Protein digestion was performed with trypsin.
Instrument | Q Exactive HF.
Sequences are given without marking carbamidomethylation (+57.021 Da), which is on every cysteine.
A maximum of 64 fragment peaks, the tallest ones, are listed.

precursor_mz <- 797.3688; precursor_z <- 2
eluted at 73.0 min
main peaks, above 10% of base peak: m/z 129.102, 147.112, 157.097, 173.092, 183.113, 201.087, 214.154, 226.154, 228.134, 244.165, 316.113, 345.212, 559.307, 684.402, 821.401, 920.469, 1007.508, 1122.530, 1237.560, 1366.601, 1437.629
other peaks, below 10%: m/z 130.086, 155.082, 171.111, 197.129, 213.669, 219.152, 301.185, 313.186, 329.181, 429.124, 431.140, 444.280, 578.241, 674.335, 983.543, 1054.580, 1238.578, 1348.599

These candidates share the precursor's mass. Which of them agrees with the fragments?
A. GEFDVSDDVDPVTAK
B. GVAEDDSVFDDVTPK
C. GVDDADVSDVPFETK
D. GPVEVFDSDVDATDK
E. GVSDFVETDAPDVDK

The peptide is GVAEDDSVFDDVTPK (B).

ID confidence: 99%
Ion assignments: 129.102 is a(2), 130.086 is y(1)-NH3, 147.112 is y(1), 157.097 is b(2), 171.111 is int VA, 173.092 is int AE-CO, 201.087 is int AE, 226.154 is y(2)-H2O, 228.134 is b(3), 244.165 is y(2), 316.113 is int AED, 345.212 is y(3), 431.140 is int AEDD, 444.280 is y(4), 559.307 is y(5), 674.335 is y(6), 821.401 is y(7), 920.469 is y(8), 1007.508 is y(9), 1122.530 is y(10), 1237.560 is y(11), 1348.599 is y(12)-H2O, 1366.601 is y(12), 1437.629 is y(13)